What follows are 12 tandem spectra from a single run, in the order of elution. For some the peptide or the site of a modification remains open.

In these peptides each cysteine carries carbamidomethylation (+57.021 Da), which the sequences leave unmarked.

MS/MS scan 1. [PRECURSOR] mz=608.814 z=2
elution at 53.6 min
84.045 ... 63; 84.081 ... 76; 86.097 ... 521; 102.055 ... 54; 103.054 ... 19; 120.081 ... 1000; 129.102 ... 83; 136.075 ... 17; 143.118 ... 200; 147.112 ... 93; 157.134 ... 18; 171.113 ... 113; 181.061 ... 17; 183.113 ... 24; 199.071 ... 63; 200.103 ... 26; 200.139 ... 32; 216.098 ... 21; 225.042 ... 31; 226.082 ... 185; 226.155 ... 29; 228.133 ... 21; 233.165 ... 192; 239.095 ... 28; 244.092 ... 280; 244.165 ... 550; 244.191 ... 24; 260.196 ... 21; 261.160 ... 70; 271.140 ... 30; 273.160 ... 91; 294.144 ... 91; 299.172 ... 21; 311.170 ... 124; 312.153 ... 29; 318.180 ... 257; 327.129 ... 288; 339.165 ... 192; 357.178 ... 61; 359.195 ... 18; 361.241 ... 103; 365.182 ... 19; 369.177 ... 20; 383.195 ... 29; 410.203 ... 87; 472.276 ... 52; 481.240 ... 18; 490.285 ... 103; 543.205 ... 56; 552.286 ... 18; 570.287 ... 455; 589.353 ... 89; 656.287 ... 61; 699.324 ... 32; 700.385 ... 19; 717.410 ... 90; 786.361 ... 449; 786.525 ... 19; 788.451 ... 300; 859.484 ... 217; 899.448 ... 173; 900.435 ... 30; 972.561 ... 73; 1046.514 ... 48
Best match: GLFLSEPNDPK (99%)
Explained peaks:
84.045	Imm-E-H2O
84.081	Imm-K-NH3
86.097	Imm-L/I
102.055	Imm-E
120.081	Imm-F
129.102	y1-H2O
143.118	a2
147.112	y1
171.113	b2
226.155	y2-H2O
233.165	int LF-CO
244.165	y2
261.160	int LF
318.180	b3
327.129	int PND
359.195	y3
570.287	y5
699.324	y6
786.361	y7
899.448	y8
1046.514	y9
Likely interfering peptide: ENLAAQVETLK (2+), giving b2 244.092, y2 260.196, b3 357.178, y3 361.241, y4 490.285, y5 589.353, y6 717.410, y7 788.451, y8 859.484

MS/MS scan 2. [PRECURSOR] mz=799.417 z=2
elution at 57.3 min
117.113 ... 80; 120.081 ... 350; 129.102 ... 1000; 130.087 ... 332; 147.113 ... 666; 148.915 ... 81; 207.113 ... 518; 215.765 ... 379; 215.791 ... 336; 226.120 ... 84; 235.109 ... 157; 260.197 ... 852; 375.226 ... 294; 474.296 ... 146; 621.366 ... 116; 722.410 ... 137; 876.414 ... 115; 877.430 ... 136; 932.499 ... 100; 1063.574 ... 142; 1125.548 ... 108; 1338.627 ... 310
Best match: SFGDKNQVTFVDIK (99%)
Explained peaks:
120.081	Imm-F
129.102	y1-H2O
130.087	y1-NH3
147.113	y1
207.113	a2
235.109	b2
260.197	y2
375.226	y3
474.296	y4
621.366	y5
722.410	y6
876.414	b8
932.499	y8-NH3
1063.574	y9
1338.627	b12

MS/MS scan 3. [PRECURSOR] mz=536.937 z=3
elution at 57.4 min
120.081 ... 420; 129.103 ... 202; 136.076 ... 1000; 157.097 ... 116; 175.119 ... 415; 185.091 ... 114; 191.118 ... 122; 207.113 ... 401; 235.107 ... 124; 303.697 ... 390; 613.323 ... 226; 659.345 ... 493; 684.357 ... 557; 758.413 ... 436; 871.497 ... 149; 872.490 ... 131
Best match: AYFASSANIALMHGR (90%)
Explained peaks:
120.081	Imm-F
136.076	Imm-Y
175.119	y1
207.113	a2
235.107	b2
613.323	y5
684.357	y6

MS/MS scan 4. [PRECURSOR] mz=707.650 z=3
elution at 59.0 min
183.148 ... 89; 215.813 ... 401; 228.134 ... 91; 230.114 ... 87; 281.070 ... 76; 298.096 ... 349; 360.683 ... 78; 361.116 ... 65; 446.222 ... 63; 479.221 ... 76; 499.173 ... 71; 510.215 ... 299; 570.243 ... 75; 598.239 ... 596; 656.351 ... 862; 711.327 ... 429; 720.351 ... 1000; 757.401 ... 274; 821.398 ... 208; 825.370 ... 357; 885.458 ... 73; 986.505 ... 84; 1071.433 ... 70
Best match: CHGSGVINMDTQTPLGMM(ox)R (50%) or CHGSGVINMDTQTPLGM(ox)MR (45%)
The site of the modification is ambiguous.
Explained peaks (first sequence):
228.134	int IN
230.114	int TQ
298.096	b2
360.683	y6++
361.116	int NMD
499.173	b5
510.215	y4
570.243	a6
598.239	b6
656.351	y6-CH4SO
711.327	b7
720.351	y6
757.401	y7-CH4SO
821.398	y7
825.370	b8
885.458	y8-CH4SO
986.505	y9-CH4SO
1071.433	b10

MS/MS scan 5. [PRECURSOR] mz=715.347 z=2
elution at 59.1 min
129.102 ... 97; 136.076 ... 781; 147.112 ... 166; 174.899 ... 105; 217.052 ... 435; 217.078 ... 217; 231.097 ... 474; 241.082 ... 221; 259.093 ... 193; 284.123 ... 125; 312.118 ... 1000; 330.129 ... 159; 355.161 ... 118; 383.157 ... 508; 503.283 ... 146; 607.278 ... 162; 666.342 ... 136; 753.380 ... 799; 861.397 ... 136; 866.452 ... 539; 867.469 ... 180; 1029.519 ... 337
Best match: EEAAYLSYENIK (99%)
Explained peaks:
129.102	y1-H2O
136.076	Imm-Y
147.112	y1
231.097	a2
241.082	b2-H2O
259.093	b2
312.118	b3-H2O
330.129	b3
383.157	b4-H2O
503.283	y4
666.342	y5
753.380	y6
866.452	y7
1029.519	y8

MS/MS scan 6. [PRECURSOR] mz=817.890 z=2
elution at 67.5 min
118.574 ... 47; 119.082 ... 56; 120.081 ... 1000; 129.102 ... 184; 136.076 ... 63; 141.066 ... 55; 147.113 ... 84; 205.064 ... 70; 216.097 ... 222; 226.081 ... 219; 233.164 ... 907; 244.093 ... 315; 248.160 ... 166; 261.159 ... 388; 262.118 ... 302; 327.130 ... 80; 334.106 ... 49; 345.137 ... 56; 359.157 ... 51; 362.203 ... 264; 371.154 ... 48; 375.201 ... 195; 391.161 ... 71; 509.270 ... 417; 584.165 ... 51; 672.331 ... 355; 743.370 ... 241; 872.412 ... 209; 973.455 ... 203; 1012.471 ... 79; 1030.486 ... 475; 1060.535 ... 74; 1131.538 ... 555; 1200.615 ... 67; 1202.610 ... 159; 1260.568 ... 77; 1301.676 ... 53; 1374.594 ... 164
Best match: LFNETGTEAYFNTK (99%)
Explained peaks:
120.081	Imm-F
129.102	y1-H2O
136.076	Imm-Y
147.113	y1
216.097	int NT
226.081	int NE-H2O
233.164	a2
244.093	int NE
248.160	y2
261.159	b2
262.118	int FN
327.130	int NET-H2O
345.137	int NET
359.157	int GTEA
362.203	y3
375.201	b3
391.161	int FNE
509.270	y4
672.331	y5
743.370	y6
872.412	y7
973.455	y8
1012.471	y9-H2O
1030.486	y9
1131.538	y10
1260.568	y11
1374.594	y12

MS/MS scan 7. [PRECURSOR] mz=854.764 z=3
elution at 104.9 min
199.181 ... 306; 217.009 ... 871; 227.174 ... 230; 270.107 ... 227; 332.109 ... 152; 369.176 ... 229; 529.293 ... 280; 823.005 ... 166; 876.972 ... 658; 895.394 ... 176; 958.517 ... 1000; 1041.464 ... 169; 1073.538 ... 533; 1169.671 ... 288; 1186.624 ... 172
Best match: NM(ox)VGTFTQPDGVLIDPDTLNTLGK (60%)
Explained peaks:
270.107	int PDG
369.176	int PDGV
895.394	b8
958.517	y9
1073.538	y10
1186.624	y11

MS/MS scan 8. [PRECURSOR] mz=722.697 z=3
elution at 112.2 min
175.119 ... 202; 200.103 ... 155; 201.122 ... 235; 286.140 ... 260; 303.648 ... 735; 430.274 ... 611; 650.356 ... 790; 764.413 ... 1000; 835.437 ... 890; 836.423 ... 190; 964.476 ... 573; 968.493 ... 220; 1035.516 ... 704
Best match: IGDIGAAIQEYAEANGYGVVR (90%)
Explained peaks:
175.119	y1
200.103	int GAA
286.140	b3
430.274	y4
650.356	y6
764.413	y7
835.437	y8
964.476	y9
968.493	b10
1035.516	y10

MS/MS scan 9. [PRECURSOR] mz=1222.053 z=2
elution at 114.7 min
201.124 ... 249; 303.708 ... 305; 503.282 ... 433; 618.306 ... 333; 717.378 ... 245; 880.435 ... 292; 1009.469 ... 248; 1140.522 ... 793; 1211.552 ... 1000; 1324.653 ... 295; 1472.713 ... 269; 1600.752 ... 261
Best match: DIGEEDGQQFLAMEYVDGADLK (90%)
Explained peaks:
201.124	a2
503.282	y5
618.306	y6
717.378	y7
880.435	y8
1009.469	y9
1140.522	y10
1211.552	y11
1324.653	y12

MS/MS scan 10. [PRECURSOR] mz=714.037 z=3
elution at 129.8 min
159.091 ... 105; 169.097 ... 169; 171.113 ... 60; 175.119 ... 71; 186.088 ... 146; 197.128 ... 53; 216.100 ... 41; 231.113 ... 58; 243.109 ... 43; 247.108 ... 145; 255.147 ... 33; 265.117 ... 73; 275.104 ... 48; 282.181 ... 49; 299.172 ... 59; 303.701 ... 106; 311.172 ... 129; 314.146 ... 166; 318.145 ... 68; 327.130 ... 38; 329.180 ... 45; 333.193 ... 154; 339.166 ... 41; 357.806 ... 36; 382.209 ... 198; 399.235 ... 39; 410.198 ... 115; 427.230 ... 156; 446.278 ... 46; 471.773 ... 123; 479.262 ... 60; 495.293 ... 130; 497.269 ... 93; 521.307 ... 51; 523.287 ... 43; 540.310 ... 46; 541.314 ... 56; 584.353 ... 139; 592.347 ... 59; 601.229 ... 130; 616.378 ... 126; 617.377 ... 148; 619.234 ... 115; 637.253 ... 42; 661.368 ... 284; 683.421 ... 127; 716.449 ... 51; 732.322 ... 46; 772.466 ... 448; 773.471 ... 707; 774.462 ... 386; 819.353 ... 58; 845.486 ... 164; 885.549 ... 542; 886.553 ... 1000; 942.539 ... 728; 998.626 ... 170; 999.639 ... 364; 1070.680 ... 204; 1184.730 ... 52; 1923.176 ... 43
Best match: EYENTLSFTLPALGASIWK (90%)
Explained peaks:
159.091	Imm-W
216.100	int GAS
265.117	a2
275.104	b2-H2O
282.181	int LPA
333.193	y2
446.278	y3
471.773	y9++
497.269	int PALGAS
619.234	b5-H2O
637.253	b5
661.368	y6
732.322	b6-H2O
774.462	y7
819.353	b7-H2O
845.486	y8
942.539	y9
Likely interfering peptide: LGANAILGVSIAVAR (2+), giving b2 171.113, y1 175.119, b5 427.230, y6 616.378, y8 772.466, y9 885.549

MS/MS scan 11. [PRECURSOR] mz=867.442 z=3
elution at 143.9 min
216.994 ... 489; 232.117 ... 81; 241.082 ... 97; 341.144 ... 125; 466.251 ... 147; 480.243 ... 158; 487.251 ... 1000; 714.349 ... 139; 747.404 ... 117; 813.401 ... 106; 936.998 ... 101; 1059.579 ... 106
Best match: EEEIDLPPLGDYAVAQLFLPQDK (60%)
Explained peaks:
241.082	b2-H2O
341.144	int PQD
480.243	int PPLGD
487.251	y4
747.404	y6
1059.579	y9

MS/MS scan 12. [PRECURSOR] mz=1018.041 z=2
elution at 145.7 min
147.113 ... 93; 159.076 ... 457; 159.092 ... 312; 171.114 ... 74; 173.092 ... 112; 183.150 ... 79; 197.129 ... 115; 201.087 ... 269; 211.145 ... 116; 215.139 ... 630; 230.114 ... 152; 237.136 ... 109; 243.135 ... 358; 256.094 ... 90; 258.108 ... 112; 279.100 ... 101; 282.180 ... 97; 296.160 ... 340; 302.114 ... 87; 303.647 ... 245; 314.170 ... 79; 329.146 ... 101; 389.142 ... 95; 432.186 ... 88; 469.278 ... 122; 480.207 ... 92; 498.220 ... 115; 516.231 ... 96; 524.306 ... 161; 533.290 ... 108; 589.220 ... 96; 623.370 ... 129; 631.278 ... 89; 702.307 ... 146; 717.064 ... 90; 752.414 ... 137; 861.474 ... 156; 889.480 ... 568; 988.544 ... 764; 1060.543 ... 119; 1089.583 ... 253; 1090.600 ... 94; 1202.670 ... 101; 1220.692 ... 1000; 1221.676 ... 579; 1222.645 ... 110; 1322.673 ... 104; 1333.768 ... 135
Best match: EIASDWLPLAIEVEHVTL (90%)
Explained peaks:
159.092	Imm-W
215.139	a2
243.135	b2
282.180	int PLA
296.160	b3-H2O
314.170	b3
469.278	y4
498.220	b5-H2O
516.231	b5
524.306	int PLAIE
702.307	b6
861.474	y15++
1202.670	y11-H2O
1220.692	y11
1333.768	y12

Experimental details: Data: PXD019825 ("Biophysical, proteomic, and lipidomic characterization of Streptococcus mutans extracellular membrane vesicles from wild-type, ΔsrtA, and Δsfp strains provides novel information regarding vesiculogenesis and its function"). Sample: Streptococcus mutans serotype C. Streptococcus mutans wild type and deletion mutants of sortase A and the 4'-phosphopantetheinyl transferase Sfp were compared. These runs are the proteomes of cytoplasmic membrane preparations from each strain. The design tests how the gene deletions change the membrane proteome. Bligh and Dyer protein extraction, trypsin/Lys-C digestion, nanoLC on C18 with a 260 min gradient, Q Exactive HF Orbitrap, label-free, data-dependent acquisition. Sample conditions: material: cytoplasmic membrane; medium: Terleckyj defined medium; genotype: sfp deletion. The digest was prepared with trypsin. Spectra were acquired on Q Exactive HF.